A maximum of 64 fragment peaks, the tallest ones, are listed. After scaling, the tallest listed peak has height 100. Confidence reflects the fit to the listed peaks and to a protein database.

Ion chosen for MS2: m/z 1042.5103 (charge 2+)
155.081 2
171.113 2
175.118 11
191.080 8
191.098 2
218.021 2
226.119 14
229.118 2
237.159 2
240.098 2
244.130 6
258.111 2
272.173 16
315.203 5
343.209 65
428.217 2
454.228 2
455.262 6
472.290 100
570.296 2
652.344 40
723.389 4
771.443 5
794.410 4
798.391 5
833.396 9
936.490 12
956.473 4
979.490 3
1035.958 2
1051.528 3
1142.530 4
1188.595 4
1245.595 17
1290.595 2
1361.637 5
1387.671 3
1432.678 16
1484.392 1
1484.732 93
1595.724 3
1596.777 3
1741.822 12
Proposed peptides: {"ATAVEQPAAGHDAAAAPPDPAR": "99%"}
Modified residues: none; Elemental formula: C88H138N28O31; Precursor error: -1.1 ppm; Explained intensity: 66%; Cleavages seen: 13 of 21; Protein's organism: Streptomyces rimosus; Order not shown by the fragments: A1-T2, V4-Q6, P17-D19, P20-A21
Assignments: b2-H2O at 155.081; internal AV at 171.113; y1 at 175.118; b3-H2O at 226.119; internal VE at 229.118; internal EQ-H2O at 240.098; b3 at 244.130; internal EQ at 258.111; y3 at 343.209; internal AVEQ at 428.217; b5-H2O at 454.228; y6 at 652.344; y7 at 723.389; y8 at 794.410; y17-NH3 2+ at 798.391; y10 at 936.490; y20 2+ at 956.473; y11 at 1051.528; y12 at 1188.595; y13 at 1245.595; b14 at 1290.595; b15 at 1361.637; y15 at 1387.671; b16 at 1432.678; y16 at 1484.732; y17-NH3 at 1595.724; b19 at 1741.822

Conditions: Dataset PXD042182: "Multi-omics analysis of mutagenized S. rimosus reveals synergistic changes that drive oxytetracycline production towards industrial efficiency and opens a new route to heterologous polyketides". Source species: Streptomyces rimosus subsp. rimosus. Experimental condition: material: cells. The enzyme used for digestion was trypsin. Recorded on Q Exactive HF. Fragments with a clear isotope pattern were recalculated as singly charged ions.